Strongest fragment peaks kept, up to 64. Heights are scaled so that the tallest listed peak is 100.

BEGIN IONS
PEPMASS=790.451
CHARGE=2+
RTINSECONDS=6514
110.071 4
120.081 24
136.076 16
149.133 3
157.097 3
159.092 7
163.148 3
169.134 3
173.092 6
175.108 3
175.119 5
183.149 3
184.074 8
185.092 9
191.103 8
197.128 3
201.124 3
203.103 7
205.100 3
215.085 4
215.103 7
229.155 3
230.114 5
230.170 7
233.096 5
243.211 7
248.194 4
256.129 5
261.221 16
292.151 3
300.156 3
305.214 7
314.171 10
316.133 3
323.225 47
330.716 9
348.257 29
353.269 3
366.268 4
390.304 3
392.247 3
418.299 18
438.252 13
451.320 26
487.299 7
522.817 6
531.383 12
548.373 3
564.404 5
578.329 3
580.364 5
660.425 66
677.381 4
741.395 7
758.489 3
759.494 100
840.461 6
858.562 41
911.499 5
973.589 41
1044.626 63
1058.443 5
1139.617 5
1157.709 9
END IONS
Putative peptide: (tmtpro)-IIEVVDAIMTTA (0.99)
Elemental formula: C64[13C]7H123N13[15N]2O22S | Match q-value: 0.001 | From protein: ATP-dependent 6-phosphofructokinase, platelet type (Pfkp, P47860) | Taxon: Rattus norvegicus | Peptide ends: one end was not made by the enzyme | Order not shown by the fragments: T11-A12
Peak annotations: y2 +TA = 191.103, y3 +T = 292.151, b1 +(tmtpro)-I = 418.299, b2 +I = 531.383, b3 +E = 660.425, b4 +V = 759.494, b5 +V = 858.562, b6 +D = 973.589, b7 +A = 1044.626, b8 +I = 1157.709, y2-H2O = 173.092, a1 = 390.304, TT-CO internal = 175.108, TT-H2O internal = 185.092, TT internal = 203.103, MT-CO internal = 205.100, MT-H2O internal = 215.085, VD internal = 215.103, MT internal = 233.096, DAI internal = 300.156, VVD internal = 314.171, tag ion = 305.214

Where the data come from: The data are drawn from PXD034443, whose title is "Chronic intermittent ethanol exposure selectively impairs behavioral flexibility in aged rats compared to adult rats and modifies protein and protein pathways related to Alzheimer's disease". This sample is of Rattus norvegicus origin. The peptides come from proteins digested with trypsin. MS used: Q Exactive HF.